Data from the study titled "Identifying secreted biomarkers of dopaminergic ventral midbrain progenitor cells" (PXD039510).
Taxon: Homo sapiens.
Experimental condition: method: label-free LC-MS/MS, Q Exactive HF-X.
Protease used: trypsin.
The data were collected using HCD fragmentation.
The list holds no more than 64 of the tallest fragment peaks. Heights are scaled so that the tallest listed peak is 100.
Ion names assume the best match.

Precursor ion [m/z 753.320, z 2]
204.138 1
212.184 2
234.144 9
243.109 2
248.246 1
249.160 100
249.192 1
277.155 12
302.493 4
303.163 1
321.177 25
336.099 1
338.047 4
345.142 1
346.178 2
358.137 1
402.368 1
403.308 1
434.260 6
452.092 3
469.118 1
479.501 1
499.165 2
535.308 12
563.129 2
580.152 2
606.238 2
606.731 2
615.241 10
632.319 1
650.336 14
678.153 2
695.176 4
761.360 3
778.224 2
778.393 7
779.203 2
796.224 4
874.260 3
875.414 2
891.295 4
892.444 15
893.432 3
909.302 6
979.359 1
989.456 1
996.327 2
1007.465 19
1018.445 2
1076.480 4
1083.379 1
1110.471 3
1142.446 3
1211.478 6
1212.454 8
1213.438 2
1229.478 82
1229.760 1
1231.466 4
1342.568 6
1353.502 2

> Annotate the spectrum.
234.144 y2 +SK; 321.177 y3 +S; 434.260 y4 +I; 535.308 y5 +T; 650.336 y6 +D; 778.393 y7 +Q; 892.444 y8 +N; 1007.465 y9 +D; 1229.478 y10 +C(+119.00); 615.241 y10^2; 1342.568 y11 +I; 277.155 b2 +YI; 499.165 b3 +C(+119.00); 303.163 y3-18; 632.319 y6-18; 761.360 y7-17; 875.414 y8-17; 989.456 y9-18; 1211.478 y10-18; 1212.454 y10-17; 606.238 y10-18^2; 606.731 y10-17^2; 249.160 a2; 243.109 internal-NQ; 338.047 internal-C(+119.00)D; 345.142 internal-QDT; 358.137 internal-DNQ; 452.092 internal-C(+119.00)DN; 580.152 internal-C(+119.00)DNQ

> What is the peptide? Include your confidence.
  YIC(+119.00)DNQDTISSK 90%

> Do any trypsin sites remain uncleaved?
It has none.

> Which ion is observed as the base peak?
The peak at m/z 249.160 is assigned to a2, which represents the first 2 residues (YI), charge 1+, minus CO.

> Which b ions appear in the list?
b2 and b3.